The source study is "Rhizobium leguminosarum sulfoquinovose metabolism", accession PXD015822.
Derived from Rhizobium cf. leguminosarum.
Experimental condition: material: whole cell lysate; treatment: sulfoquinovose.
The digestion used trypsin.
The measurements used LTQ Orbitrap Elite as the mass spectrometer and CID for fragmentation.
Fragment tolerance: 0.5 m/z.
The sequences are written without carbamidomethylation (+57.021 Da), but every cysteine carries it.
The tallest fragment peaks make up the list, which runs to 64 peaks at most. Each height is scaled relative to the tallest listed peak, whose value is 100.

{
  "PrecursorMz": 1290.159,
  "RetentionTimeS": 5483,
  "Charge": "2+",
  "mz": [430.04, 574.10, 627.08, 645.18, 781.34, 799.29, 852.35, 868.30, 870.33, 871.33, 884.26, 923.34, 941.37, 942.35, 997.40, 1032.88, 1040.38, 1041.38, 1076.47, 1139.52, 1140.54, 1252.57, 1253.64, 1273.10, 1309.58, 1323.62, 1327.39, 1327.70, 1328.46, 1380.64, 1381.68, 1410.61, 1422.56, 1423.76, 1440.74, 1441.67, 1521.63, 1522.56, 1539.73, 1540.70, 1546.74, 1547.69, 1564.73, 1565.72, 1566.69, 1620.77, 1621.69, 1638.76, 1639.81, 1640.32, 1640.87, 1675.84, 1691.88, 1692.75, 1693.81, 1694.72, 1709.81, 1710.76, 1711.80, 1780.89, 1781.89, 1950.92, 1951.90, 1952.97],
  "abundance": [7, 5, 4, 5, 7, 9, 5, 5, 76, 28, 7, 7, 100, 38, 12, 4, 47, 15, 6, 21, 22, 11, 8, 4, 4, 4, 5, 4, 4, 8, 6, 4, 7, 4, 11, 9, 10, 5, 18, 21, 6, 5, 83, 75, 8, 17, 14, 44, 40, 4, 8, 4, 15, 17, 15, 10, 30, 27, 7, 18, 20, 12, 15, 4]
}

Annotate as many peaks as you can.
430.04 is y4, 574.10 is y6 +GS, 645.18 is y7 +A, 870.33 is y9 +PQ, 941.37 is y10 +A, 1040.38 is y11 +V, 1139.52 is y12 +V, 1252.57 is y13 +L, 1323.62 is y14 +A, 1380.64 is y15 +G, 1564.73 is y17 +PS, 1693.81 is y18 +E, 1780.89 is y19 +S, 1950.92 is y21 +GL, 1076.47 is y23^2 +SI, 1140.54 is y24^2 +E, 799.29 is b8, 1327.70 is b14, 1440.74 is b15 +L, 1539.73 is b16 +V, 1638.76 is b17 +V, 1709.81 is b18 +A, 852.35 is y9-H2O, 923.34 is y10-H2O, 1546.74 is y17-H2O, 1675.84 is y18-H2O, 781.34 is b8-H2O, 868.30 is b9-H2O, 997.40 is b10-H2O, 1309.58 is b14-H2O, 1422.56 is b15-H2O, 1521.63 is b16-H2O, 1620.77 is b17-H2O, 1691.88 is b18-H2O, 1692.75 is b18-NH3, 871.33 is y9 13C, 942.35 is y10 13C, 1041.38 is y11 13C, 1253.64 is y13 13C, 1381.68 is y15 13C, 1441.67 is b15 13C, 1522.56 is b16-H2O 13C, 1540.70 is b16 13C, 1565.72 is y17 13C, 1621.69 is b17-H2O 13C, 1639.81 is b17 13C, 1694.72 is y18 13C, 1710.76 is b18 13C, 1781.89 is y19 13C, 1951.90 is y21 13C

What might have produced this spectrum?
DIAESIGLSEPSGALVVAPQAGSPGEK
Confidence in the match: very high, 99%
Other possibilities: -

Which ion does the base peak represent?
m/z 941.37 is y10: the last 10 residues (APQAGSPGEK), charge 1+.

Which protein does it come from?
Probable periplasmic serine endoprotease DegP-like (HLI17_10005, A0A7Y2R3E3, Rhizobium laguerreae), residues 329 to 355.